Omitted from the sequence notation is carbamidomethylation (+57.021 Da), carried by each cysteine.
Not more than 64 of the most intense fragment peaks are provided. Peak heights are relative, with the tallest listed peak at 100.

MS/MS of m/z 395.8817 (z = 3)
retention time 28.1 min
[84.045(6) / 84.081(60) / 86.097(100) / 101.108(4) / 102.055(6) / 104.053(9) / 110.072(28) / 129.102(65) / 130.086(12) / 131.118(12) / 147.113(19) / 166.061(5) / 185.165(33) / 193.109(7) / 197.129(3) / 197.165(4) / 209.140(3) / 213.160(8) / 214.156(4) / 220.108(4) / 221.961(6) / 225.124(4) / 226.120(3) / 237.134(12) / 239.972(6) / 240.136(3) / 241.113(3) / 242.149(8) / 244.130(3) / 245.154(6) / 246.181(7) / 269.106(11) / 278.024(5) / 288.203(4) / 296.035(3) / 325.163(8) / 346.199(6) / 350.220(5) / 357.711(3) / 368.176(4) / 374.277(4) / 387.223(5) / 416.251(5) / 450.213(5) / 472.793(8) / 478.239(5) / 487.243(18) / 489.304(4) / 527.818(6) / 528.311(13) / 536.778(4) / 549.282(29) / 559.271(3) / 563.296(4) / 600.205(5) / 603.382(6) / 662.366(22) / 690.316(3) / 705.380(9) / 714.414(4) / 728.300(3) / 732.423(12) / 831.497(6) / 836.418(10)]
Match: LVHMSEDKVK
Conf.: near certain
Calculated monoisotopic mass: 1184.6223 Da | Mass error: +0.8 ppm | Explained intensity: 67% | Bonds covered: 8 of 9
Annotation: imm E-18 = 84.045; imm K-17 = 84.081; imm L/I = 86.097; imm K = 101.108; imm E = 102.055; imm M = 104.053; imm H = 110.072; y1-18 = 129.102; y1-17 = 130.086; y1 = 147.113; a2 = 185.165; int VH-28 = 209.140; b2 = 213.160; int VH = 237.134; int HM-28 = 241.113; int DK = 244.130; y4^2+ = 245.154; y2 = 246.181; int HM = 269.106; y8^3+ = 325.163; b3 = 350.220; int VHM = 368.176; y3 = 374.277; y8-18^2+ = 478.239; y8^2+ = 487.243; y4 = 489.304; y9^2+ = 536.778; y6 = 705.380; y7 = 836.418

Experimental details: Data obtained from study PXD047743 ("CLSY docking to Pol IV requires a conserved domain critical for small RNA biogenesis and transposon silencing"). Taxon: Arabidopsis thaliana. Sample details: material: flowers, immunoprecipitated. For digestion, trypsin was used. Spectra were acquired on Q Exactive.